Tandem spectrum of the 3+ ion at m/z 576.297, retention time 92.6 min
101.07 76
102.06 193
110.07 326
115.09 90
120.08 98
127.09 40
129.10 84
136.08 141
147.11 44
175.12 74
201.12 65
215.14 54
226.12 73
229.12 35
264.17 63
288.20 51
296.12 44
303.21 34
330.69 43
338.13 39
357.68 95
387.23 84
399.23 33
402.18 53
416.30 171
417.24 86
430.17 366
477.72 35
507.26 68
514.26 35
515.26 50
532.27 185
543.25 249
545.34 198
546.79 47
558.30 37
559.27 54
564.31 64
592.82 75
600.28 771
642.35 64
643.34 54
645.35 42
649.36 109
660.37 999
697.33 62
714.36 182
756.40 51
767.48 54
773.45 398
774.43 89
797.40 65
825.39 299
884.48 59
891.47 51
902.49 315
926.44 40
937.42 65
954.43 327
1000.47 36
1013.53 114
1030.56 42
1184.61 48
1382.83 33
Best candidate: [Formyl]-TYHLGPQEIDEIRK
ID confidence: 90%
Could also be: nothing close
PTMs: formylation on the N-terminus | Molecular formula: C76H119N21O25 | Calculated mass: 1725.8686 Da | Explained intensity: 80% | Protein: Large ribosomal subunit protein mL58 (MRPL20, P22354) | Position in protein: 111-124 | Precursor neutral mass: 1725.869 Da | Residues whose order the peaks leave open: T1-H3
Peak annotations:
101.07 76 imm Q
102.06 193 a1
110.07 326 imm H
115.09 90 ?
120.08 98 ?
127.09 40 ?
129.10 84 y1-H2O
136.08 141 imm Y
147.11 44 y1
175.12 74 ?
201.12 65 internal ID-CO
215.14 54 ?
226.12 73 internal PQ
229.12 35 internal ID
264.17 63 y4-H2O²⁺
288.20 51 ?
296.12 44 ?
303.21 34 y2
330.69 43 y5²⁺
338.13 39 ?
357.68 95 ?
387.23 84 y6²⁺
399.23 33 ?
402.18 53 a3
416.30 171 y3
417.24 86 ?
430.17 366 b3
477.72 35 b8²⁺
507.26 68 y8-NH3²⁺
514.26 35 internal DEIR
515.26 50 a4
532.27 185 ?
543.25 249 b4
545.34 198 y4
546.79 47 ?
558.30 37 ?
559.27 54 ?
564.31 64 y9²⁺
592.82 75 y10²⁺
600.28 771 b5
642.35 64 y5-H2O
643.34 54 y5-NH3
645.35 42 ?
649.36 109 y11²⁺
660.37 999 y5
697.33 62 b6
714.36 182 ?
756.40 51 ?
767.48 54 ?
773.45 398 y6
774.43 89 ?
797.40 65 a7
825.39 299 b7
884.48 59 y7-H2O
891.47 51 ?
902.49 315 y7
926.44 40 a8
937.42 65 b8-NH3
954.43 327 b8
1000.47 36 ?
1013.53 114 y8-NH3
1030.56 42 y8
1184.61 48 y10
1382.83 33 ?

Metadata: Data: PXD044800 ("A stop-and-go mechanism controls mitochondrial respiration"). The origin of the sample is Saccharomyces cerevisiae. The digest was prepared with trypsin. Instrument for these spectra: Orbitrap Exploris 480.